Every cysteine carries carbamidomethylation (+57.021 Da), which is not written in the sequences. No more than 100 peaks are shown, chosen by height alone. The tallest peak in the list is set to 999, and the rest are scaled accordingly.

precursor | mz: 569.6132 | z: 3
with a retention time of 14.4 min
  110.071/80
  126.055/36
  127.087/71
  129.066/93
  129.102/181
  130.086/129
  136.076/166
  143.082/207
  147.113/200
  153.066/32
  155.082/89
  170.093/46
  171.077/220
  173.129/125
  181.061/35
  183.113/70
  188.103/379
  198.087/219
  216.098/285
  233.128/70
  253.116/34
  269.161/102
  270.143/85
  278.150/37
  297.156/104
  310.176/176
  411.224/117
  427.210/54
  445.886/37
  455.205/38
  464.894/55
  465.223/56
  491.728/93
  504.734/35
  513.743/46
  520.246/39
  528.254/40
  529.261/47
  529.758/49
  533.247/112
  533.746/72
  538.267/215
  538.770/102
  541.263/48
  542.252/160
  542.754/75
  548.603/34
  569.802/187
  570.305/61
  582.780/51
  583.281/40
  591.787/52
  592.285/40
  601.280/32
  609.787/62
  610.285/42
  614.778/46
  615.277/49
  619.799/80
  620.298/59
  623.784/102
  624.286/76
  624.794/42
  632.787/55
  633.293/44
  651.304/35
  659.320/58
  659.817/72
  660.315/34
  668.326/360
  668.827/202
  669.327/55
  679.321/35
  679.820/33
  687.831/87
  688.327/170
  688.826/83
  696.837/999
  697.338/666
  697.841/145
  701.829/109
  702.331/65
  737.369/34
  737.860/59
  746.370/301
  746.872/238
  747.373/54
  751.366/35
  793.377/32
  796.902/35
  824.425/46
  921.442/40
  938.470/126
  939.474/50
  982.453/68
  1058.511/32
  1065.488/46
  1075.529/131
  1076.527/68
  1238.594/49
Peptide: NTVGPYHNRQETYK 0.99
Elemental formula: C74H111N23O24
Mass error: +0.3 ppm
Matched intensity: 66%
Bonds covered: 11 of 13
Peaks accounted for:
696.837  y11 2+
697.338  y11 2+ isotope
188.103  a2
668.326  y5
746.370  y12 2+
216.098  b2
746.872  y12 2+ isotope
198.087  b2-H2O
538.267  y8 2+
147.113  y1
129.102  y1-H2O
310.176  y2
688.327  y11-NH3 2+
136.076  Imm-Y
697.841  y11 2+ 2nd isotope
1075.529  y8
130.086  y1-NH3
938.470  y7
411.224  y3
297.156  b3-H2O
538.770  y8 2+ isotope
155.082  internal GP
687.831  y11-H2O 2+
688.826  y11-NH3 2+ isotope
110.071  Imm-H
619.799  y9 2+
659.817  y10-NH3 2+
127.087  internal GP-CO
1076.527  y8 isotope
737.860  y12-NH3 2+
620.298  y9 2+ isotope
659.320  y10-H2O 2+
464.894  y11 3+
669.327  y5 isotope
747.373  y12 2+ 2nd isotope
939.474  y7 isotope
529.758  y8-NH3 2+
1238.594  y9
615.277  b6-NH3
529.261  y8-H2O 2+
824.425  y6
528.254  internal NRQE
921.442  y7-NH3
455.205  internal GPYH
796.902  y13 2+
651.304  y5-NH3
660.315  y10-NH3 2+ isotope
737.369  y12-H2O 2+
1058.511  y8-NH3

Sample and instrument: Sample details: run type: standard. Fragmentation method: HCD. These are synthetic peptides, not a digest.